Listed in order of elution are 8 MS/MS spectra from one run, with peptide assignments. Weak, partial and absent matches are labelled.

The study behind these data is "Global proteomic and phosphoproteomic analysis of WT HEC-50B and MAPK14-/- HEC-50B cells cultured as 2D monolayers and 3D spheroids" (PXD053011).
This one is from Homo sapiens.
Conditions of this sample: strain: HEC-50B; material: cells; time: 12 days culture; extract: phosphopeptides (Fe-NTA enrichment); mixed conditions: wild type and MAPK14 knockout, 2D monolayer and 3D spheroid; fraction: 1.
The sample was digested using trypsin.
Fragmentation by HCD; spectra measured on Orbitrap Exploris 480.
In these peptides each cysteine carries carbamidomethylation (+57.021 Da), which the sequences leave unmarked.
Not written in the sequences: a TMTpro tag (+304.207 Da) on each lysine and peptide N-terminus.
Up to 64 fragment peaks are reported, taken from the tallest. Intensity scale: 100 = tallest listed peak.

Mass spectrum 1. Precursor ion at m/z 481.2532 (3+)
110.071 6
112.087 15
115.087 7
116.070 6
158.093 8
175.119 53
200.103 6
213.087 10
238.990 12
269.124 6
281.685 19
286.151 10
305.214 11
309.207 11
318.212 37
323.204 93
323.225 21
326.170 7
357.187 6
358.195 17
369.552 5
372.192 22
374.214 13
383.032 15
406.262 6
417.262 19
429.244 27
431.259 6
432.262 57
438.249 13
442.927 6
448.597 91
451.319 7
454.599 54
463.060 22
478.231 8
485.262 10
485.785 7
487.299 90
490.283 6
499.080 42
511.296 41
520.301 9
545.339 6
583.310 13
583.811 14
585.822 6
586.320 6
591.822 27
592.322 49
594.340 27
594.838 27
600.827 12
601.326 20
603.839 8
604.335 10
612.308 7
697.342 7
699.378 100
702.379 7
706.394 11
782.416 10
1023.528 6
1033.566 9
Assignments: 112.087 -> imm. R-NH3 | 158.093 -> y1-NH3 | 175.119 -> y1 | 200.103 -> internal AQ | 213.087 -> internal PD | 281.685 -> b2^2 | 286.151 -> y2-NH3 | 305.214 -> tag ion | 323.204 -> b3-H3PO4^2 | 326.170 -> internal PDI | 357.187 -> y3-NH3 | 372.192 -> b3^2 | 374.214 -> y3 | 406.262 -> b1 | 429.244 -> b5-H3PO4^2 | 448.597 -> p-H3PO4^3 | 478.231 -> b5^2 | 485.785 -> b6-H3PO4^2 | 487.299 -> y4 | 545.339 -> b2-NH3 | 699.378 -> y6 | 782.416 -> y7-H3PO4
Putative peptide: TRT(+79.97)PDIAQR
Chance of being right: 0.99

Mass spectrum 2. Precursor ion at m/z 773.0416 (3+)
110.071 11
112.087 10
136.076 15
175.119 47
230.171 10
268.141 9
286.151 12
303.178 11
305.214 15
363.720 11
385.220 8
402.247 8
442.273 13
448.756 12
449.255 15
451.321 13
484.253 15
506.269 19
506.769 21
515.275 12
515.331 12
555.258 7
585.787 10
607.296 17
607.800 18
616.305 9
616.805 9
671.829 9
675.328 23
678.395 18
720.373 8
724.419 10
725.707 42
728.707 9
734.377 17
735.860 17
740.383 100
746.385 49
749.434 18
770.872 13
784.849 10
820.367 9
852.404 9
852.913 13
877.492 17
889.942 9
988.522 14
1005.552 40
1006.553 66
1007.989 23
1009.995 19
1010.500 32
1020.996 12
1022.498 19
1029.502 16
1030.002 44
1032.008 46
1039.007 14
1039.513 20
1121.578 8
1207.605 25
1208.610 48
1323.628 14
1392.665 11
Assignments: 110.071 -> imm. H | 112.087 -> imm. R-NH3 | 136.076 -> imm. Y | 175.119 -> y1 | 286.151 -> y2-NH3 | 303.178 -> y2 | 305.214 -> tag ion | 363.720 -> b4^2 | 385.220 -> y3-NH3 | 402.247 -> y3 | 442.273 -> b1 | 448.756 -> b6-H3PO4^2 | 449.255 -> b6-H3PO4^2 iso1 | 506.269 -> b7-H3PO4^2 | 506.769 -> b7-H3PO4^2 iso1 | 515.331 -> y4 | 555.258 -> b7^2 | 607.296 -> b9-H3PO4^2 | 607.800 -> b9-H3PO4^2 iso1 | 678.395 -> y5 | 749.434 -> y6 | 770.872 -> b12-H3PO4^2 | 852.404 -> b13-H3PO4^2 | 852.913 -> b13-H3PO4^2 iso1 | 877.492 -> y7 | 988.522 -> y8-NH3 | 1005.552 -> y8 | 1006.553 -> y8 iso1 | 1207.605 -> y10 | 1208.610 -> y10 iso1
Putative peptide: HGARTS(+79.97)DSDQQAYLVQR picked at isotope +1
Chance of being right: 0.80
Other possibilities: HGART(+79.97)SDSDQQAYLVQR picked at isotope +1 (prob. 0.20)
Too few site-determining ions to place the modification firmly.

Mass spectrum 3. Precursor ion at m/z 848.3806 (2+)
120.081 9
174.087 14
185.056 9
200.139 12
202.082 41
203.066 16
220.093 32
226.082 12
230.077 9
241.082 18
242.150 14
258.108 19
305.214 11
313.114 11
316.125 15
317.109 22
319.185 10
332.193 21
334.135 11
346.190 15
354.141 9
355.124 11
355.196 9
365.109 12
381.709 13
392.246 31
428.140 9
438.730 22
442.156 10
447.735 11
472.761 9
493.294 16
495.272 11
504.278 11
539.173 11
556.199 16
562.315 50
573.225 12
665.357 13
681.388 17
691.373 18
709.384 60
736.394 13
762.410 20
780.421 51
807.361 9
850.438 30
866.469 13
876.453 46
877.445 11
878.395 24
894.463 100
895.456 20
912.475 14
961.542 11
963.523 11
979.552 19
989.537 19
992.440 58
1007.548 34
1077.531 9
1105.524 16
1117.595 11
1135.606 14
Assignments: 120.081 -> imm. F | 202.082 -> y2-H2O | 203.066 -> y2-NH3 | 220.093 -> y2 | 242.150 -> internal IQ | 258.108 -> internal QE | 305.214 -> tag ion | 316.125 -> y3-H2O | 317.109 -> y3-NH3 | 334.135 -> y3 | 392.246 -> b1 | 493.294 -> b2 | 562.315 -> b3-H3PO4 | 573.225 -> y5-H2O | 709.384 -> b4-H3PO4 | 780.421 -> b5-H3PO4 | 807.361 -> b4 | 878.395 -> b5 | 894.463 -> b6-H3PO4 | 992.440 -> b6 | 1007.548 -> b7-H3PO4 | 1077.531 -> a7 | 1105.524 -> b7 | 1135.606 -> b8-H3PO4
Putative peptide: STS(+79.97)FANIQENSN
Chance of being right: 0.98

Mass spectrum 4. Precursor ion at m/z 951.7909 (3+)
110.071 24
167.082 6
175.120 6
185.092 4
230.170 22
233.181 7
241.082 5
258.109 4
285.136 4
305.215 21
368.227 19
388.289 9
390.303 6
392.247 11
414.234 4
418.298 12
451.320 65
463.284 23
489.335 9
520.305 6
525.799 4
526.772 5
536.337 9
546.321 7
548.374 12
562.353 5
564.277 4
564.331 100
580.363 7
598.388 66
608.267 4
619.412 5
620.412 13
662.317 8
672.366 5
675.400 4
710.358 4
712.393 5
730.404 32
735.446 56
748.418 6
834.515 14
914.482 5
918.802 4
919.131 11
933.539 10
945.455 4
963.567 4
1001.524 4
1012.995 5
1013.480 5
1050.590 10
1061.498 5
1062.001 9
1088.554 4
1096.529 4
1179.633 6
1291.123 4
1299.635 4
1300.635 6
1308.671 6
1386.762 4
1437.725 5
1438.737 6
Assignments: 110.071 -> imm. H | 167.082 -> internal PS-H2O | 185.092 -> internal PS | 258.109 -> internal QE | 285.136 -> internal HF | 305.215 -> tag ion | 368.227 -> y3^2 | 392.247 -> b1 | 451.320 -> y1 | 463.284 -> b2 | 525.799 -> y6^2 | 536.337 -> a3 | 546.321 -> b3-H2O | 564.331 -> b3 | 598.388 -> y2 | 710.358 -> y9-H2O^2 | 730.404 -> b5-H3PO4 | 735.446 -> y3 | 834.515 -> y4 | 914.482 -> b7-H3PO4 | 918.802 -> p-H3PO4^3 | 919.131 -> p-H3PO4^3 iso1 | 945.455 -> p-H2O^3 | 963.567 -> y5 | 1001.524 -> b8-H3PO4 | 1012.995 -> y15^2 | 1050.590 -> y6 | 1088.554 -> b9-H3PO4 | 1179.633 -> y7 | 1308.671 -> y8 | 1437.725 -> y9 | 1438.737 -> y9 iso1
Putative peptide: SATPS(+79.97)PSSSTQEEESEVHFK picked at isotope +1
Chance of being right: 0.70
Other possibilities: SATPSPS(+79.97)SSTQEEESEVHFK picked at isotope +1 (prob. 0.15); SATPSPSS(+79.97)STQEEESEVHFK picked at isotope +1 (prob. 0.05)
Too few site-determining ions to place the modification firmly.

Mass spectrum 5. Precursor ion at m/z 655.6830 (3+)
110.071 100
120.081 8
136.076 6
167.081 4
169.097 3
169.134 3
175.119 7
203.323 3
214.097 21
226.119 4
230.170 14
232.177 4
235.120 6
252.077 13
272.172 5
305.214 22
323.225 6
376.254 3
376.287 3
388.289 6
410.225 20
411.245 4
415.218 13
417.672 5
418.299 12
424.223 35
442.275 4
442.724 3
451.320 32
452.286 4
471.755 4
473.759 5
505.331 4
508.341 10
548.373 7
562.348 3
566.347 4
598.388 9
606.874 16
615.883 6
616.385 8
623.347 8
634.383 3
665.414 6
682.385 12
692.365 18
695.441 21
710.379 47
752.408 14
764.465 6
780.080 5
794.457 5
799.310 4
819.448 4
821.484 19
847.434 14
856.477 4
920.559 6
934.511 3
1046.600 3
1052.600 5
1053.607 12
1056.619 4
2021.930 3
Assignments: 110.071 -> imm. H | 120.081 -> imm. F | 305.214 -> tag ion | 411.245 -> y5-H3PO4^2 | 415.218 -> b5-H2O^2 | 424.223 -> b5^2 | 451.320 -> y1 | 452.286 -> b1 | 473.759 -> b6^2 | 598.388 -> y2 | 623.347 -> b3 | 682.385 -> a4 | 692.365 -> b4-H2O | 695.441 -> y3 | 710.379 -> b4 | 764.465 -> y4-H3PO4 | 819.448 -> a5 | 821.484 -> y5-H3PO4 | 847.434 -> b5 | 920.559 -> y6-H3PO4
Putative peptide: FNGSHVVGS(+79.97)PFK picked at isotope +1
Chance of being right: 0.99

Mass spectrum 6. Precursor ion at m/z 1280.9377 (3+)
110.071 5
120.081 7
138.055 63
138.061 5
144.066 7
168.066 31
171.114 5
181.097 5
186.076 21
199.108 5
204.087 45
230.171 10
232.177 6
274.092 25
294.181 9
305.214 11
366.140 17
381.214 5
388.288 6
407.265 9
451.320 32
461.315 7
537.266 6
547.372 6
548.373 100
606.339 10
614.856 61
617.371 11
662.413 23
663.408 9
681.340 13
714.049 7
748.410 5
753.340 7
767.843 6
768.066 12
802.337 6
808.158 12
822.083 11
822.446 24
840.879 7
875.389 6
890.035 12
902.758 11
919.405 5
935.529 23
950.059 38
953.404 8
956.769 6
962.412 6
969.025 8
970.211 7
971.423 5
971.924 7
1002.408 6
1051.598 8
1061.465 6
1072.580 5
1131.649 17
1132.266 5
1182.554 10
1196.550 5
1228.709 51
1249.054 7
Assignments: 120.081 -> imm. F | 171.114 -> internal PT-CO | 181.097 -> internal PT-H2O | 199.108 -> internal PT | 294.181 -> internal PPV | 305.214 -> tag ion | 381.214 -> internal SPPV | 407.265 -> internal PPVL | 451.320 -> y1 | 461.315 -> b1 | 548.373 -> y2 | 606.339 -> y8-NH3^2 | 614.856 -> y8^2 | 617.371 -> b3-H2O | 662.413 -> y3 | 681.340 -> internal PPVLCN | 748.410 -> b4-H2O | 822.446 -> y4 | 840.879 -> b13-H2O^2 | 935.529 -> y5 | 971.423 -> b16-H3PO4^2 | 971.924 -> b16-H3PO4^2 iso1 | 1131.649 -> y7 | 1228.709 -> y8
Putative peptide: RSSMSSCGSSGYFSSS(+79.97)PTLSSSPPVLCNPK picked at isotope +1
Chance of being right: 0.20
Other possibilities: RSSMSSCGSS(+79.97)GYFSSSPTLSSSPPVLCNPK picked at isotope +1 (prob. 0.10); RSS(+79.97)MSSCGSSGYFSSSPTLSSSPPVLCNPK picked at isotope +1 (prob. 0.10); RS(+79.97)SMSSCGSSGYFSSSPTLSSSPPVLCNPK picked at isotope +1 (prob. 0.10)
Too few site-determining ions to place the modification firmly.

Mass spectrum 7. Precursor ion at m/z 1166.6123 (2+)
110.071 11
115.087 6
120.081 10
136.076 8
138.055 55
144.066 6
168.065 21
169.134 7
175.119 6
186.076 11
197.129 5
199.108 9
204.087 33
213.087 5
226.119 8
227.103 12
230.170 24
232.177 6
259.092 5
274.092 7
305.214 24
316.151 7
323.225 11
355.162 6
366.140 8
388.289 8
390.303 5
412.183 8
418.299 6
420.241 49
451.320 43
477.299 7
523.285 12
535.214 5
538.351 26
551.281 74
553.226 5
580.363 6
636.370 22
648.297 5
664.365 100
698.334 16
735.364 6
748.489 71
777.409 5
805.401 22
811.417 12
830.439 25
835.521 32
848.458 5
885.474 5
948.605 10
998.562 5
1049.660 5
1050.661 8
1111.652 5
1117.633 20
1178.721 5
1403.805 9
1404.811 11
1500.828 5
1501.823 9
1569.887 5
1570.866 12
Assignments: 199.108 -> internal PE-CO | 227.103 -> internal PE | 305.214 -> tag ion | 355.162 -> internal PEQ | 420.241 -> b1 | 451.320 -> y1 | 523.285 -> a2 | 538.351 -> y2 | 551.281 -> b2 | 636.370 -> a3 | 664.365 -> b3 | 748.489 -> y4 | 830.439 -> b5-H3PO4 | 835.521 -> y5 | 948.605 -> y6 | 1049.660 -> y7 | 1050.661 -> y7 iso1 | 1403.805 -> y10 | 1404.811 -> y10 iso1 | 1569.887 -> y12-H3PO4
Putative peptide: DMLPS(+79.97)PEQTLSPLSK picked at isotope +1
Chance of being right: 0.98

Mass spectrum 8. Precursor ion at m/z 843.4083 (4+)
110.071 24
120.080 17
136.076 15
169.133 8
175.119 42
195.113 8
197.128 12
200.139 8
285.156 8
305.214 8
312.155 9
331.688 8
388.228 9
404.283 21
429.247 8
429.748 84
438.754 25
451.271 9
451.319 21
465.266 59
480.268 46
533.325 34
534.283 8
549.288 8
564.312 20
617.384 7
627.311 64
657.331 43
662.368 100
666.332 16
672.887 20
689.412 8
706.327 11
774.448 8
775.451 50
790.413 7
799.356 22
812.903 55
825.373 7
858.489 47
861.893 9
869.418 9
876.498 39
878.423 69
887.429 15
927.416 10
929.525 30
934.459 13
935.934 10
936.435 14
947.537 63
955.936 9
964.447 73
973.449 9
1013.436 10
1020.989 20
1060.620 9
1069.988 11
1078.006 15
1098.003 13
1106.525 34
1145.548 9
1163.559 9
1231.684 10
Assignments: 110.071 -> imm. H | 120.080 -> imm. F | 169.133 -> internal PV-CO | 175.119 -> y1 | 197.128 -> internal PV | 285.156 -> internal LGN | 305.214 -> tag ion | 312.155 -> internal PVD | 404.283 -> b1 | 480.268 -> y4 | 533.325 -> b2 | 549.288 -> y5-H3PO4 | 657.331 -> y11-H3PO4^2 | 662.368 -> b3 | 775.451 -> b4 | 812.903 -> y14-H3PO4^2 | 858.489 -> b5-H2O | 861.893 -> y14^2 | 876.498 -> b5 | 878.423 -> y15-H3PO4^2 | 927.416 -> y15^2 | 929.525 -> b6-H2O | 935.934 -> y16-H3PO4^2 | 936.435 -> y16-H3PO4^2 iso1 | 947.537 -> b6 | 964.447 -> y17-H3PO4^2 | 1013.436 -> y17^2 | 1020.989 -> y18-H3PO4^2 | 1060.620 -> b7 | 1069.988 -> y18^2 | 1078.006 -> y19-H3PO4^2 | 1106.525 -> y20-H3PO4^2 | 1231.684 -> b9
Putative peptide: VEELTALGNLGDMPVDFCTTRVS(+79.97)PAHR picked at isotope +1
Chance of being right: 0.85